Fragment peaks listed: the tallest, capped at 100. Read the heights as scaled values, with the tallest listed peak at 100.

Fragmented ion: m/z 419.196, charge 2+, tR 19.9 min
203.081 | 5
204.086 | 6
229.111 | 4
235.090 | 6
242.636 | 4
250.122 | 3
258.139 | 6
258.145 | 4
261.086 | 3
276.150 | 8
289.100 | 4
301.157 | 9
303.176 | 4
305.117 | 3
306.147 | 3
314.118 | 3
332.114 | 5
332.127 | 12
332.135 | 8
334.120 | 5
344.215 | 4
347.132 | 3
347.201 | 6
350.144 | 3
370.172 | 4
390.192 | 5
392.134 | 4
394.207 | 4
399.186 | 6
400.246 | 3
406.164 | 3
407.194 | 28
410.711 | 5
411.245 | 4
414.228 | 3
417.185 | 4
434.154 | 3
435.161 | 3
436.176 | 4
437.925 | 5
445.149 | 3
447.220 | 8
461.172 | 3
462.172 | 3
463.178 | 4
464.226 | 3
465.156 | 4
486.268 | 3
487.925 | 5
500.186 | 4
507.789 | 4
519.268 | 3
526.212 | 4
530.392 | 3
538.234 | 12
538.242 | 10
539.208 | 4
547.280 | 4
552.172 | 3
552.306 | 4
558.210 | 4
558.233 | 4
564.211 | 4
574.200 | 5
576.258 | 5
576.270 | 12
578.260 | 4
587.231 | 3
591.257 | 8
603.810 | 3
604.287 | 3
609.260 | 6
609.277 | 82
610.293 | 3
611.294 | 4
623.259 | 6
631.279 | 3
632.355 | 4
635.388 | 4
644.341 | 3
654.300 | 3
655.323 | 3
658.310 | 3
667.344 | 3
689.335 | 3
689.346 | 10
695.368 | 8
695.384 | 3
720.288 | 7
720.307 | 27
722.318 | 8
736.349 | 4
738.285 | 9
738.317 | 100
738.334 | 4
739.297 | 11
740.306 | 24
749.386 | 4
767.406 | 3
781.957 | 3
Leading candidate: VEAMMEK, very strong
Cleavages seen: 5 of 6
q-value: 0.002
Protein match: OsmC family peroxiredoxin (NEF87_001101, A0ABY6HMS8)
Residues: 138-144
Neutral mass: 836.377 Da
Order taken from the database: E6-K7
Peak labels: y(2)-H2O at 258.145, y(2) at 276.150, int. EAM-H2O at 314.118, int. EAM at 332.127, y(3) at 407.194, y(4) at 538.234, y(5)-H2O at 591.257, y(5) at 609.277, y(6)-H2O at 720.307, y(6) at 738.317

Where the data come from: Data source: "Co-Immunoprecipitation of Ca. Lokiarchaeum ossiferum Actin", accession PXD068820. The sample analysed here came from Candidatus Lokiarchaeum ossiferum. Mild formaldehyde crosslinking, detergent lysis, anti-Lokiactin or IgG magnetic-bead IP; on-bead LysC/trypsin digestion, C18 StageTips; nanoLC (Aurora C18, 60 min gradient) on timsTOF HT in DDA-PASEF mode; FragPipe label-free quantification. Recorded for this sample: material: formaldehyde-crosslinked cell lysate; treatment: IgG beads (control); extract: immunoprecipitation, on-bead digest. enzyme=trypsin. Data were collected on timsTOF HT.